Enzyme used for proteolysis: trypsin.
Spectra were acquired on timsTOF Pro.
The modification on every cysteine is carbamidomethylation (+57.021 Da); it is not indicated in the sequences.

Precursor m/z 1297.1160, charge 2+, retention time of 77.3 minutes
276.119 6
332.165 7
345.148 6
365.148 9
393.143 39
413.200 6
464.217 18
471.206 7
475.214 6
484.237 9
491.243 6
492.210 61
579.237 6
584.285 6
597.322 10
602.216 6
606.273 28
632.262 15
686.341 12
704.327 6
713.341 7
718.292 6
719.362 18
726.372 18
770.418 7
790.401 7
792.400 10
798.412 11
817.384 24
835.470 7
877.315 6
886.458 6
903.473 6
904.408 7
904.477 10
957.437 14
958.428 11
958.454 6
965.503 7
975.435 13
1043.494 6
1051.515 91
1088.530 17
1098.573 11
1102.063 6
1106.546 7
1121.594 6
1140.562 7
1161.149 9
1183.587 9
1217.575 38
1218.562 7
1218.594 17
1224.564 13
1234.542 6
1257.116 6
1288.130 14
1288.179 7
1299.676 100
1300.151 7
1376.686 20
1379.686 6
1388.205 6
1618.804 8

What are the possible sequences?
* DNYVPEVSALEPQTM(ox)IAIDQDTK (good)
* DNYVPEVSALEP(ox)QTMIAIDQDTK (speculative)

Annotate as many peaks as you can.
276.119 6 unknown
332.165 7 internal M(ox)IA
345.148 6 unknown
365.148 9 a(3)
393.143 39 b(3)
413.200 6 unknown
464.217 18 a(4)
471.206 7 unknown
475.214 6 unknown
484.237 9 unknown
491.243 6 y(4)
492.210 61 b(4)
579.237 6 unknown
584.285 6 unknown
597.322 10 internal PEVSAL
602.216 6 unknown
606.273 28 y(5)
632.262 15 unknown
686.341 12 unknown
704.327 6 unknown
713.341 7 unknown
718.292 6 b(6)
719.362 18 y(6)
726.372 18 unknown
770.418 7 unknown
790.401 7 y(7)
792.400 10 unknown
798.412 11 unknown
817.384 24 b(7)
835.470 7 unknown
877.315 6 unknown
886.458 6 y(8)-NH3
903.473 6 y(8)
904.408 7 b(8)
904.477 10 unknown
957.437 14 b(9)-H2O
958.428 11 b(9)-NH3
958.454 6 unknown
965.503 7 unknown
975.435 13 b(9)
1043.494 6 unknown
1051.515 91 y(19)(2+)
1088.530 17 b(10)
1098.573 11 unknown
1102.063 6 unknown
1106.546 7 unknown
1121.594 6 unknown
1140.562 7 unknown
1161.149 9 unknown
1183.587 9 unknown
1217.575 38 b(11)
1218.562 7 unknown
1218.594 17 unknown
1224.564 13 unknown
1234.542 6 unknown
1257.116 6 unknown
1288.130 14 precursor-H2O(2+)
1288.179 7 unknown
1299.676 100 unknown
1300.151 7 unknown
1376.686 20 y(12)
1379.686 6 unknown
1388.205 6 unknown
1618.804 8 y(14)